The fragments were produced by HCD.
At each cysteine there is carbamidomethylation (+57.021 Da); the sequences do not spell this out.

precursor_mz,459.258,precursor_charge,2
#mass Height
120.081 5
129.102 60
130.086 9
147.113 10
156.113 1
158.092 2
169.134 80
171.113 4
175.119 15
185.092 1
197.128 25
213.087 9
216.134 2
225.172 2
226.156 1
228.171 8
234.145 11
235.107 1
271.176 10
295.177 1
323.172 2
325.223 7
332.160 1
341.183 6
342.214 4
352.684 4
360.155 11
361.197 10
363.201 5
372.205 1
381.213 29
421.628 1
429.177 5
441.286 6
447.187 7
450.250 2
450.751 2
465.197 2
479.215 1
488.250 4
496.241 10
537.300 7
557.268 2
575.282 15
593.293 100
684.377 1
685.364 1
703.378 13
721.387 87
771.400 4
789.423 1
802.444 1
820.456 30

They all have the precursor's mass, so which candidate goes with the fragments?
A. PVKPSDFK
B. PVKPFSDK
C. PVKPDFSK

The answer is C, PVKPDFSK. Number of matched b and y ions: 9 for A, 9 for B and 13 for C.

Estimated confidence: 99%
Explained peaks:
y5: 593.29
y6: 721.39
a2: 169.13
y1-H2O: 129.10
y7: 820.46
y3: 381.21
b2: 197.13
y5-H2O: 575.28
y6-H2O: 703.38
int. PDF: 360.16
y2: 234.15
y1: 147.11
y6 2+: 361.20
y4: 496.24
int. PD: 213.09
y1-NH3: 130.09
int. VK: 228.17
int. PDFS: 447.19
b5: 537.30
b3: 325.22
int. KPD: 341.18
y3-H2O: 363.20
imm F: 120.08
int. KPDF: 488.25
b7: 771.40
y6-NH3 2+: 352.68
y2-H2O: 216.13
p-H2O 2+ 13C: 450.75
p-H2O 2+: 450.25
b6: 684.38
y4-NH3: 479.22
int. FS: 235.11
int. PD-CO: 185.09
int. KP: 226.16
y7-H2O: 802.44